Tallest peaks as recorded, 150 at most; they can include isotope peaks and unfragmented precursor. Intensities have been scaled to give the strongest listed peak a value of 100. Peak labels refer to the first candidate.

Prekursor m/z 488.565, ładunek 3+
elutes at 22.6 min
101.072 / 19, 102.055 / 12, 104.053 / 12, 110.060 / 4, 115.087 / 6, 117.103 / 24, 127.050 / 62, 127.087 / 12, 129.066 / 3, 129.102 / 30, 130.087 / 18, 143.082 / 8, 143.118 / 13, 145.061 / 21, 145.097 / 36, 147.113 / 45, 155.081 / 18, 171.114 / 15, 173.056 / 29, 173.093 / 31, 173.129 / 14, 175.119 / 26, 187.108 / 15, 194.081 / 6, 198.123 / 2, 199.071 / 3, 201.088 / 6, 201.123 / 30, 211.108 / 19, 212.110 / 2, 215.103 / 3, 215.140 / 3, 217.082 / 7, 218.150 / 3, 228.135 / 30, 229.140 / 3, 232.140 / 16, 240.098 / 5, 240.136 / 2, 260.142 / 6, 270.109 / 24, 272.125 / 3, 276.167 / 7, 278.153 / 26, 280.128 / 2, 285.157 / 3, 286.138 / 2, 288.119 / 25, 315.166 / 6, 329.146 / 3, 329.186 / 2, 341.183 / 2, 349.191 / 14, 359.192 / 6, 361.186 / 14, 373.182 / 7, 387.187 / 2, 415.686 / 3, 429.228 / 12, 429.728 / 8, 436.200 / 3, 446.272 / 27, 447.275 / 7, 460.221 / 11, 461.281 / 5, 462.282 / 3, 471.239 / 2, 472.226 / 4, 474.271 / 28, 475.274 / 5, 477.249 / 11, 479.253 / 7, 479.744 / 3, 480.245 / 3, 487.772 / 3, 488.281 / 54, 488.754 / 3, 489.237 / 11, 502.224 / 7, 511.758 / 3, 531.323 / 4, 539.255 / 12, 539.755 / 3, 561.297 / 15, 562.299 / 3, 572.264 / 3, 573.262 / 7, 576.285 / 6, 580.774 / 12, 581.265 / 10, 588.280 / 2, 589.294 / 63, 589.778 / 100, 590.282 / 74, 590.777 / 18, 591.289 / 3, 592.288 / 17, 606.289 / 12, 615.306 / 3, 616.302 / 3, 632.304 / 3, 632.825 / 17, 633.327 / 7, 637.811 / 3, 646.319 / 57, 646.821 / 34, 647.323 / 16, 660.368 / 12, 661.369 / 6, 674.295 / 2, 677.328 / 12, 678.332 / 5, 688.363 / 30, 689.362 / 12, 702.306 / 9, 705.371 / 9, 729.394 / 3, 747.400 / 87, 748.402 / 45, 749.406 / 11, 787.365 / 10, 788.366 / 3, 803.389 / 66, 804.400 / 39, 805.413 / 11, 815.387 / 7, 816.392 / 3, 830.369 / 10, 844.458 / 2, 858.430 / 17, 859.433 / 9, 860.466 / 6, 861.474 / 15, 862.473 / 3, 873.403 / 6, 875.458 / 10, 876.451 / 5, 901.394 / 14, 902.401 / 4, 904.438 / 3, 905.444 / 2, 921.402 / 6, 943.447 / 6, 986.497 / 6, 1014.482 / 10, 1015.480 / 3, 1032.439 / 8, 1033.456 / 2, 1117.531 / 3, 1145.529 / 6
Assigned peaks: y1 +K = 147.113; y2 +M = 278.153; y3 +A = 349.191; y4 +Q = 477.249; y5 +E = 606.289; y6 +A = 677.328; y8 +DE = 921.402; y9(2+) +R = 539.255; y10(2+) +T = 589.778; y11(2+) +I = 646.319; b2 +GD = 173.056; b3 +I = 286.138; b4 +T = 387.187; b7 +RDE = 787.365; y1-H2O = 129.102; y1-NH3 = 130.087; y2-H2O = 260.142; y4-NH3 = 460.221; y5-H2O = 588.280; y10-H2O(2+) = 580.774; y10-NH3(2+) = 581.265; y11-NH3(2+) = 637.811; a2 = 145.061; a4 = 359.192; int(AEQ) = 329.146; int(TRD) = 373.182; int(TRDE) = 502.224; Q immonium = 101.072; E immonium = 102.055; M immonium = 104.053; y9(2+) isotope = 539.755; y10(2+) isotope = 590.282; y11(2+) isotope = 646.821; y11(2+) 2nd isotope = 647.323; y6 isotope = 678.332; b7 isotope = 788.366
Candidate peptides:
* GDITRDEAEQAMK | almost certain, 99%
Elemental formula: C58H98N18O24S | Protein match: 2-oxoglutarate dehydrogenase, E1 component (SucA) (sucA, Q0RD67) | Protein's organism: Frankia alni | Neutral mass: 1462.673 Da
Apparently also in the isolation window: VQSVDGITR [z=2] - y1 = 175.119; b2 = 228.135; y2 = 276.167; b3 = 315.166; y4 = 446.272; y5 = 561.297; y6 = 660.368; y7 = 747.400; y8 = 875.458

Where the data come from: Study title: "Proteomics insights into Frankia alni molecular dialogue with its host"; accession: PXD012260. Sample origin: Frankia alni ACN14a. Sample details: strain: ACN14a. Proteins were cut into peptides with trypsin. The instrument was Q Exactive.